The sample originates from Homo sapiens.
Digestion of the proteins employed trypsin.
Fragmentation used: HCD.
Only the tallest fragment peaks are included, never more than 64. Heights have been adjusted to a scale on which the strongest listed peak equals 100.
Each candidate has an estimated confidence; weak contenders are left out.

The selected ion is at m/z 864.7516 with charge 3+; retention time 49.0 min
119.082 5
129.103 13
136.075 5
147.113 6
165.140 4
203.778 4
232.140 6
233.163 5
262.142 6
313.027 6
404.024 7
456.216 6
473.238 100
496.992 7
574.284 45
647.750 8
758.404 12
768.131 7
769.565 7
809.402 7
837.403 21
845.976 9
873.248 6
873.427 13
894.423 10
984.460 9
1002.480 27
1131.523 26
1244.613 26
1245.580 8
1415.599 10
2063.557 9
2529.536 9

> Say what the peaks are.
129.10 is y_1-H2O, 136.08 is immonium Y, 147.11 is y_1, 262.14 is y_2, 456.22 is y_4-NH3, 473.24 is y_4, 574.28 is y_5, 758.40 is y_7, 809.40 is a_6, 837.40 is b_6, 873.43 is y_8, 894.42 is b_7, 984.46 is y_9-H2O, 1002.48 is y_9, 1131.52 is y_10, 1244.61 is y_11

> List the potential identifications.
{"KIWDMYGPQTQLEEDAITPNDK": "99%"}

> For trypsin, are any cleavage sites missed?
1; cleavage was missed after K1.